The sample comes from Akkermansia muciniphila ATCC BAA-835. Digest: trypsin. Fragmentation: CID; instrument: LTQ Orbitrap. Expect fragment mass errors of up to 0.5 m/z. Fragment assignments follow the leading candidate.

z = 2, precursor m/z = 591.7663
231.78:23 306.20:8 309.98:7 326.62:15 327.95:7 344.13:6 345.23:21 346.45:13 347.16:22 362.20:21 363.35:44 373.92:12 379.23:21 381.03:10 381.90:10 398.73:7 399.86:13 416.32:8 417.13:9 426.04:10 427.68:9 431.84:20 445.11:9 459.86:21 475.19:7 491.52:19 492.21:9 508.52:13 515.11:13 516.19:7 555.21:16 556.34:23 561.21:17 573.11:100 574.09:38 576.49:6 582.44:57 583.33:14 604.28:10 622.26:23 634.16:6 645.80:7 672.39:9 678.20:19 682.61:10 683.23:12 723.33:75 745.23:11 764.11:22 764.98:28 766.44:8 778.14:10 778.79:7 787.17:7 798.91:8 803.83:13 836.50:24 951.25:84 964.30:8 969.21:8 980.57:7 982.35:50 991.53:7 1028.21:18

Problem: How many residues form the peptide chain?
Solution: Number of residues: 10.

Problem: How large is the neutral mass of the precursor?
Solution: M = (m/z − 1.00728) × 2 = 1181.518 Da.

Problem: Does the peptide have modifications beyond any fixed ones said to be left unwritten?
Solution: Modified: yes (carbamidomethylation on C2).

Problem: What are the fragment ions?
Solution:
b3	347.16
y3-17 or y6^2	362.20
y3	379.23
y9^2	556.34
b5	561.21
precursor-18^2	582.44
y5-18	604.28
y5	622.26
y6	723.33
b7-17	787.17
y7	836.50
y8	951.25
b9-17	991.53

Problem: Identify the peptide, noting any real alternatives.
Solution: AC(+57.02)DITNEGFR
Assignment confidence: 99%